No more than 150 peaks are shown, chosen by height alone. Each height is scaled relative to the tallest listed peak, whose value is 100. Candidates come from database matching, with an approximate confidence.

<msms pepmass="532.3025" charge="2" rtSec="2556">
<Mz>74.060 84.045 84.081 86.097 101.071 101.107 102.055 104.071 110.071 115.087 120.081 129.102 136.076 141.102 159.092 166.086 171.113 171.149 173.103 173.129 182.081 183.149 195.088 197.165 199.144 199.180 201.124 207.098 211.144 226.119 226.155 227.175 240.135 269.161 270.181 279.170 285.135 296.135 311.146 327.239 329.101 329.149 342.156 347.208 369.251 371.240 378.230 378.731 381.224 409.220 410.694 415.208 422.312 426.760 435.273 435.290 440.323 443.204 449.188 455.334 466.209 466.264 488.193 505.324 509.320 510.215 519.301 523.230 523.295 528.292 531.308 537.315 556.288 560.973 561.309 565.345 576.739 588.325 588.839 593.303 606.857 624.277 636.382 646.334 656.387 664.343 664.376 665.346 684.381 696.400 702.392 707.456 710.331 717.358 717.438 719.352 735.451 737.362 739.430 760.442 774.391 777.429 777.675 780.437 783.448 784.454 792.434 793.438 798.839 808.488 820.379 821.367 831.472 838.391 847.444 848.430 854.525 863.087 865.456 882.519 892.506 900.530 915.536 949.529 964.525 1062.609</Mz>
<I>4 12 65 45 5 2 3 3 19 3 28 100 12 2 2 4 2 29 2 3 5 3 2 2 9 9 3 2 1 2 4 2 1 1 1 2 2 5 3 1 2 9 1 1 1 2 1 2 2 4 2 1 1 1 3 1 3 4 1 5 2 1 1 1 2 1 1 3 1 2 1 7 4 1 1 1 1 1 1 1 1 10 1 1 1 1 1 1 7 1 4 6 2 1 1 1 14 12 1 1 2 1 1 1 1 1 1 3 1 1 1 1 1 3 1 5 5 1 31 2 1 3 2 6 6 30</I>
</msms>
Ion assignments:
* 182.081 = y(1)
* 329.149 = y(2)
* 466.209 = y(3)
* 523.230 = y(4)
* 624.277 = y(5)
* 737.362 = y(6)
* 865.456 = y(7)
* 964.525 = y(8)
* 199.144 = b(2)
* 327.239 = b(3)
* 440.323 = b(4)
* 735.451 = b(7)
* 882.519 = b(8)
* 719.352 = y(6)-H2O
* 847.444 = y(7)-H2O
* 848.430 = y(7)-NH3
* 422.312 = b(4)-H2O
* 717.438 = b(7)-H2O
* 171.149 = a(2)
* 707.456 = a(7)
* 854.525 = a(8)
* 523.295 = p-H2O^2+
* 296.135 = int(TGH)
* 342.156 = int(GHF)
* 409.220 = int(ITGH)
* 443.204 = int(TGHF)
* 74.060 = immonium T
* 84.081 = immonium K-NH3
* 86.097 = immonium L/I
* 101.107 = immonium K
* 110.071 = immonium H
* 120.081 = immonium F
* 136.076 = immonium Y
Ranking:
1. VVKITGHFY | near certain
Calculated mass: 1062.5862 Da
Precursor mass error: +4.0 ppm
Cleavages seen: 8 of 8
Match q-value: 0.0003
Order not fixed by the main ion series: none

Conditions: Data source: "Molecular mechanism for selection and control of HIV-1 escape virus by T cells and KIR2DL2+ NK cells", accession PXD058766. The study's record names Homo sapiens and Human immunodeficiency virus 1. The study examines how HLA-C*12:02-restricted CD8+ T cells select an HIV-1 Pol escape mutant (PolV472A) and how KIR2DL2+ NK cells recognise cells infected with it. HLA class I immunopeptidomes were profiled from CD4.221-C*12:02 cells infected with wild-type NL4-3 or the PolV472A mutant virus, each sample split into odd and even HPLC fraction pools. Conditions of this sample: strain: CD4.221-C*12:02; material: B lymphoblastoid cells; treatment: HIV-1 NL4-3 PolV472A infection; genotype: virus Pol V472A mutant; time: 3 days post infection; extract: HLA class I peptides (W6/32 immunoprecipitation); fraction: even fraction pool. Prep note: protease digestion skipped. The measurements were made on Q Exactive HF.